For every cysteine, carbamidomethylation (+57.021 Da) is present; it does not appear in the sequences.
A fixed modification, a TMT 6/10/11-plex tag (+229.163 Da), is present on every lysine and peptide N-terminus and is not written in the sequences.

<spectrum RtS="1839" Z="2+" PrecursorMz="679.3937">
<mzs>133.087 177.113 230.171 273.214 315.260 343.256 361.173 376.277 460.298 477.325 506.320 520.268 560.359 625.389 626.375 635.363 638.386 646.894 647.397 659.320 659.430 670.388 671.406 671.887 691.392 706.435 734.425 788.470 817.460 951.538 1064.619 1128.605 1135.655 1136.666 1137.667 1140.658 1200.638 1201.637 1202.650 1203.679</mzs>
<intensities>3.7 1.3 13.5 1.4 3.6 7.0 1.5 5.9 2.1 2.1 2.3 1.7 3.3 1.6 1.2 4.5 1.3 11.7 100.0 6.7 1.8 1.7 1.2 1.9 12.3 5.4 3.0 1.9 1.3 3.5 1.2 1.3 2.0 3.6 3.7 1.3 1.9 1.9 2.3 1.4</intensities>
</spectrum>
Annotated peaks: parent-CH4SO++ (647.397), tag ion (230.171), b1+ (343.256), y1+ (376.277), a4+ (706.435), b3+ (635.363), a1+ (315.260), y6-CH4SO+ (951.538), y3-CH4SO+ (560.359), b4+ (734.425), b2+ (506.320), y2-NH3+ (460.298), y2+ (477.325), y5-CH4SO+ (788.470), y4-CH4SO+ (659.430), parent-H2O++ (670.388)
Suggested sequence: LYEVM(ox)TK, 90%
Formula: C56[13C]8H106N10[15N]2O17S | Matched intensity: 70% | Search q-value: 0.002 | Precursor neutral mass: 1356.773 Da | Residues whose order the peaks leave open: none

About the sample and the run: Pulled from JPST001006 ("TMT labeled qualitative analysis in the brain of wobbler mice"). organism=Mus musculus. The study compares brain proteomes of wobbler mice, a model of amyotrophic lateral sclerosis (ALS), with wild-type littermates. Samples were TMT-labelled, pooled and fractionated at high pH; each run is one fraction of the pooled mixture. Proteins were digested with trypsin. Instrument: Q Exactive.